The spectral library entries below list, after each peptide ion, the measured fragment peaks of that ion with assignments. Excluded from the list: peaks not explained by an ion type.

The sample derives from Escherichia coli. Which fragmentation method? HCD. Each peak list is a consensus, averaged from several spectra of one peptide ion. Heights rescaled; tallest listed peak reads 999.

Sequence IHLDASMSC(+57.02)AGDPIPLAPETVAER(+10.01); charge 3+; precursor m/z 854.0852
102.055 : 72 [imm E]
104.053 : 112 [imm M]
110.071 : 455 [imm H]
133.043 : 114 [imm C(cam)]
141.102 : 123 [internal AP-CO]
143.117 : 58 [internal VA-CO]
169.097 : 156 [internal AP]
171.112 : 61 [internal VA]
173.128 : 77 [internal TV-CO]
183.112 : 56 [internal TV-H2O]
185.092 : 78 [internal DP-CO]
185.127 : 329 [y(1)]
199.107 : 76 [internal PE-CO]
201.123 : 96 [internal TV]
213.086 : 63 [internal DP]
223.154 : 70 [a(2)]
227.102 : 139 [internal PE]
244.092 : 60 [internal AGD]
251.149 : 336 [b(2)]
310.138 : 67 [internal PET-H2O]
328.149 : 83 [internal PET]
364.233 : 129 [b(3)]
385.207 : 61 [y(3)]
404.122 : 63 [internal C(+57.02)AGD]
406.212 : 79 [y(7)++]
437.213 : 58 [internal HLDA]
479.260 : 86 [b(4)]
550.297 : 104 [b(5)]
585.321 : 214 [y(5)]
619.318 : 114 [b(6)-H2O]
637.328 : 138 [b(6)]
714.364 : 76 [y(6)]
750.357 : 70 [b(7)-H2O]
768.370 : 85 [b(7)]
811.416 : 763 [y(7)]
837.386 : 61 [b(8)-H2O]
882.453 : 391 [y(8)]
995.539 : 119 [y(9)]
1092.590 : 999 [y(10)]
1258.515 : 141 [b(12)]
1302.726 : 70 [y(12)]
Estimated probability: 0.99